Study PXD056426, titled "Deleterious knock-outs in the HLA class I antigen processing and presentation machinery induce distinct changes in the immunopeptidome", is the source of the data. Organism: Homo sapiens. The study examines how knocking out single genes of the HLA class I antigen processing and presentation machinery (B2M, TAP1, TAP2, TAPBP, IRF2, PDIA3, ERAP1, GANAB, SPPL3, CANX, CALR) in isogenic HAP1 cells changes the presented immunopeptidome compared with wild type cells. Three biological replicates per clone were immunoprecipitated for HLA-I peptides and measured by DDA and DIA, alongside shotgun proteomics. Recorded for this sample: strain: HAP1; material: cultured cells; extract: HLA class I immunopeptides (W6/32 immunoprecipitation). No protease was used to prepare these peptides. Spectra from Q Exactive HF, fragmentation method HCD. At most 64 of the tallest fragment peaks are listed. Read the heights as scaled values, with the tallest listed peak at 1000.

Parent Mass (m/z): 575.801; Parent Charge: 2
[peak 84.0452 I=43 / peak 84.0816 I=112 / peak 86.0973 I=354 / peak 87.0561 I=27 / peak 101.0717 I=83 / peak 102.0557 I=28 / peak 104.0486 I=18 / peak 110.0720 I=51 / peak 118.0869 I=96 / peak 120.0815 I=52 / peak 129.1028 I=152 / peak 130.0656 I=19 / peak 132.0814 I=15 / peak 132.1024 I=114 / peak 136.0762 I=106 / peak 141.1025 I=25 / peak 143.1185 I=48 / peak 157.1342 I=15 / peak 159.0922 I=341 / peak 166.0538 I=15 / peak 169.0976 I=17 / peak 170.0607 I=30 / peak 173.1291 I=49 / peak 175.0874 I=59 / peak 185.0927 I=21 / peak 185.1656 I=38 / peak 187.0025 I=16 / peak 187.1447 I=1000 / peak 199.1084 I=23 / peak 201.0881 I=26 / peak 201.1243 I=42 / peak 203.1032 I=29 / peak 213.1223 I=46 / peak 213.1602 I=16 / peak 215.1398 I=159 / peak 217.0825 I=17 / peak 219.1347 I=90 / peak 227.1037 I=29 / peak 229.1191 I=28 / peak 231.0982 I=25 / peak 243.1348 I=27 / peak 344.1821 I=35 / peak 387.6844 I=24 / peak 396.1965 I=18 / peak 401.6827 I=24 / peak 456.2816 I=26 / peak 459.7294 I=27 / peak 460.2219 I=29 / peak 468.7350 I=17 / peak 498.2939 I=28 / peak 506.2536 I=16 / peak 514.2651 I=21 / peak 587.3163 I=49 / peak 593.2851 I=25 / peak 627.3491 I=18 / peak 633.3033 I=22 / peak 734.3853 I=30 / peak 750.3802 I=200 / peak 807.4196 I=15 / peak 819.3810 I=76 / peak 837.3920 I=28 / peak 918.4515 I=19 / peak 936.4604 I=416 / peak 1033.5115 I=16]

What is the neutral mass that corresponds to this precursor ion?
The expression (m/z − 1.00728) × 2 evaluates to 1149.587 Da.

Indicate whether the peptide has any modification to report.
Negative.

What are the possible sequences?
TLWYRSPEV, 99%

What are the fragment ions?
imm(E-H2O) (84.0452) | imm(L/I) (86.0973) | imm(E) (102.0557) | y1+ (118.0869) | imm(Y) (136.0762) | imm(W) (159.0922) | int SP (185.0927) | a2+ (187.1447) | int PE-CO (199.1084) | b2+ (215.1398) | int PE (227.1037) | y2-H2O+ (229.1191) | y3+ (344.1821) | y7-H2O++ (459.7294) | y7-NH3++ (460.2219) | y7++ (468.7350) | int WYR (506.2536) | y5+ (587.3163) | int WYRS (593.2851) | y6+ (750.3802) | b6+ (807.4196) | y7-H2O+ (918.4515) | y7+ (936.4604) | b8+ (1033.5115)

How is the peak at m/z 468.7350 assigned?
The ion y7++ accounts for m/z 468.7350: the last 7 residues (WYRSPEV), charge 2+.